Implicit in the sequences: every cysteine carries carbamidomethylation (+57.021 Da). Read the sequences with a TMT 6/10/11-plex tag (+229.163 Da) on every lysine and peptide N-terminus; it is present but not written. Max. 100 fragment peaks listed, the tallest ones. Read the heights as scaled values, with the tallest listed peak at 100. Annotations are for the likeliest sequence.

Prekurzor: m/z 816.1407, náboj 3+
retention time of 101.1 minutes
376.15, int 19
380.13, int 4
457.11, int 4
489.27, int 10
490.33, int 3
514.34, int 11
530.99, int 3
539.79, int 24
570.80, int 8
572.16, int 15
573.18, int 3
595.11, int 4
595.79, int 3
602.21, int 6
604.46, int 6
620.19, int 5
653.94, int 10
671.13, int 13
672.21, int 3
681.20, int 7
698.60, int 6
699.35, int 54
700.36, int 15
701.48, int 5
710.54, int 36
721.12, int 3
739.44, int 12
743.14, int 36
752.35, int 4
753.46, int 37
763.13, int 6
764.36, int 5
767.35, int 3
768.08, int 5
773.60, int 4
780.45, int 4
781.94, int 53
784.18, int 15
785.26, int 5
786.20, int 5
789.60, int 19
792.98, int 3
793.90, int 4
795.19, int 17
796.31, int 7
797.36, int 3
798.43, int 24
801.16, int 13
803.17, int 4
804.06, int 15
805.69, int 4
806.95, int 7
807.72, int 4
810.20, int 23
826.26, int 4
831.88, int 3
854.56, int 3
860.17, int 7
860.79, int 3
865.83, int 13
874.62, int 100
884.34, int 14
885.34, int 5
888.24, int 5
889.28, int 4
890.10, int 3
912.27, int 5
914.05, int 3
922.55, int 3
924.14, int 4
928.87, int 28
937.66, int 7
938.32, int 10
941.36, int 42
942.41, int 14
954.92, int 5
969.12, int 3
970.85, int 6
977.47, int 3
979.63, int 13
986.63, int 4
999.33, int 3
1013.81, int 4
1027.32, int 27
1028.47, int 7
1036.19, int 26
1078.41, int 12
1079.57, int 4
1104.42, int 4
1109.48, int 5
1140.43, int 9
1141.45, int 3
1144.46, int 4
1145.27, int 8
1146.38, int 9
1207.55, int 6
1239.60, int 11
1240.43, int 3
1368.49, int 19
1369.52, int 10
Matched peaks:
874.62 → b14++
699.35 → y4+
781.94 → b12++
941.36 → y7+
753.46 → b11++
710.54 → y11++
928.87 → y15-H2O++
1027.32 → b7+
1036.19 → b17++
539.79 → y8++
810.20 → prec-H2O+++
1368.49 → b10+
376.15 → y1+
700.36 → y4+ 13C
784.18 → b5+
572.16 → b3+
884.34 → y6+
942.41 → y7+ 13C
979.63 → b16++
671.13 → b4+
1078.41 → y8+
1239.60 → b9+
938.32 → y15++
653.94 → y10++
489.27 → y2+
1369.52 → b10+ 13C
1140.43 → b8+
570.80 → b8++
1028.47 → b7+ 13C
1207.55 → y9+
602.21 → y3+
785.26 → b5+ 13C
885.34 → y6+ 13C
912.27 → b6+
457.11 → b2+
1079.57 → y8+ 13C
831.88 → y13++
1240.43 → b9+ 13C
672.21 → b4+ 13C
1141.45 → b8+ 13C
573.18 → b3+ 13C
490.33 → y2+ 13C
Call: NLDVIQDLVEHGANPLLK
Reliability: secure
Could also be: none found
Mods: only the fixed ones | Calculated mass: 2445.3997 Da | Mass error: +0.2 ppm | Intensity explained: 66% | From protein: Ankyrin repeat domain-containing protein 16 (Ankrd16, A2AS55) | Location: 116-133 | Organism: Mus musculus | Measured neutral mass: 2445.400 Da | Order not shown by the fragments: N1-L2, A13-N14

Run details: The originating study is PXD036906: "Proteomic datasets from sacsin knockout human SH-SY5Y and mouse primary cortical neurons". Species sampled: Mus musculus. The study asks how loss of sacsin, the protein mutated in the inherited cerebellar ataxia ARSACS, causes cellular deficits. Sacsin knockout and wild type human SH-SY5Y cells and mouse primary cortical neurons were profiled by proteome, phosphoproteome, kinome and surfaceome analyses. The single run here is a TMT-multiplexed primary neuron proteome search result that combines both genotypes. Peptides were generated by digestion with trypsin. These are CID spectra. Expect fragment mass errors of up to 0.5 m/z.